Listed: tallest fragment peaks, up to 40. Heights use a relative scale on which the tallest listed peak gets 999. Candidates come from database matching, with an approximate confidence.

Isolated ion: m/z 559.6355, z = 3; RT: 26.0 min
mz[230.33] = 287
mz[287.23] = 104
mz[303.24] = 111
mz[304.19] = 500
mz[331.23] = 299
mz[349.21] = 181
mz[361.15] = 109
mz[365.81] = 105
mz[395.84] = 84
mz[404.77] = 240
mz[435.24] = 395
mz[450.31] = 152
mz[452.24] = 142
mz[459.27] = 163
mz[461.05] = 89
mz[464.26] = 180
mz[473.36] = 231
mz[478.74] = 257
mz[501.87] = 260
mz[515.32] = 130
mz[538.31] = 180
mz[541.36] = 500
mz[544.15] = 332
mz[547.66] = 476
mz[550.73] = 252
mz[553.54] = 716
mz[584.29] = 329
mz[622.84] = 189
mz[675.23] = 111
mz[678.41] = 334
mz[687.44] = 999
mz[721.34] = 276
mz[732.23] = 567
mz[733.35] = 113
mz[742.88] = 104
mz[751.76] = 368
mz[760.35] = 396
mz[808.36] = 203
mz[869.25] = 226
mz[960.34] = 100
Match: (+229.16)-ILQHSHGIEEER (high)
Modified residues: a TMT 6/10/11-plex tag on the N-terminus
Intensity explained: 71%
Bonds covered: 8 of 11
Protein match: Rho guanine nucleotide exchange factor 2 (ARHGEF2, Q92974)
Protein positions: 401-412
Neutral mass: 1675.885 Da
Matched peaks:
mz[230.33] = 287 [n/a]
mz[287.23] = 104 [n/a]
mz[303.24] = 111 [n/a]
mz[304.19] = 500 [y2]
mz[331.23] = 299 [n/a]
mz[349.21] = 181 [n/a]
mz[361.15] = 109 [b4(2+)]
mz[365.81] = 105 [n/a]
mz[395.84] = 84 [n/a]
mz[404.77] = 240 [b5(2+)]
mz[435.24] = 395 [y7(2+)]
mz[450.31] = 152 [n/a]
mz[452.24] = 142 [n/a]
mz[459.27] = 163 [n/a]
mz[461.05] = 89 [n/a]
mz[464.26] = 180 [b6-H2O(2+)]
mz[473.36] = 231 [b6(2+)]
mz[478.74] = 257 [y8(2+)]
mz[501.87] = 260 [b7(2+)]
mz[515.32] = 130 [n/a]
mz[538.31] = 180 [y9-H2O(2+)]
mz[541.36] = 500 [n/a]
mz[544.15] = 332 [y4-H2O]
mz[547.66] = 476 [y9(2+)]
mz[550.73] = 252 [n/a]
mz[553.54] = 716 [precursor-H2O(3+)]
mz[584.29] = 329 [b3]
mz[622.84] = 189 [b9(2+)]
mz[675.23] = 111 [y5]
mz[678.41] = 334 [b10-H2O(2+)]
mz[687.44] = 999 [b10(2+)]
mz[721.34] = 276 [b4]
mz[732.23] = 567 [y6]
mz[733.35] = 113 [y6 isotope]
mz[742.88] = 104 [b11-H2O(2+)]
mz[751.76] = 368 [b11(2+)]
mz[760.35] = 396 [n/a]
mz[808.36] = 203 [b5]
mz[869.25] = 226 [y7]
mz[960.34] = 100 [n/a]

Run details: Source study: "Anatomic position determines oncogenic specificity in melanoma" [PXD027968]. This sample is of Homo sapiens origin. Sample conditions: strain: WM3918; material: melanoma cells; genotype: CRKL overexpression; extract: anti-V5 immunoprecipitation; multiplexed groups: V5-tagged CRKL bait (6 replicates) and untagged CRKL control (5 replicates). Digestion of the proteins employed trypsin. Fragmentation was carried out by CID, with Orbitrap Fusion Lumos as the instrument. Fragment masses are of low resolution, good to about 0.5 m/z.